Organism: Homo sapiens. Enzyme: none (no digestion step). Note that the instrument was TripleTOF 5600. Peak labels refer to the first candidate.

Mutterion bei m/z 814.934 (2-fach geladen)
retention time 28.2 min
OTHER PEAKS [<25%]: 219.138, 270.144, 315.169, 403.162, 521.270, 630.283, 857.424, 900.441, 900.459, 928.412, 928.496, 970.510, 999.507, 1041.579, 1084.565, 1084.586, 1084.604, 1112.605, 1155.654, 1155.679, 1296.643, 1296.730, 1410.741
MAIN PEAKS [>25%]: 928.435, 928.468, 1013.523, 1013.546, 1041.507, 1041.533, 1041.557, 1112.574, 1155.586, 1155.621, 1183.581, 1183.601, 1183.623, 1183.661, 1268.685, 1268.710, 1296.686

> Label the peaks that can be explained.
219.138 [y2], 315.169 [y3-H2O], 521.270 [b11²⁺], 630.283 [b6], 857.424 [b9], 900.459 [a10], 928.435 [b10], 1041.533 [b11], 1112.574 [b12], 1155.679 [y12], 1183.601 [b13], 1296.686 [b14], 1410.741 [b15]

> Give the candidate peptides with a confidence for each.
AASEDRLGGAIAAINSI, near certain, 99%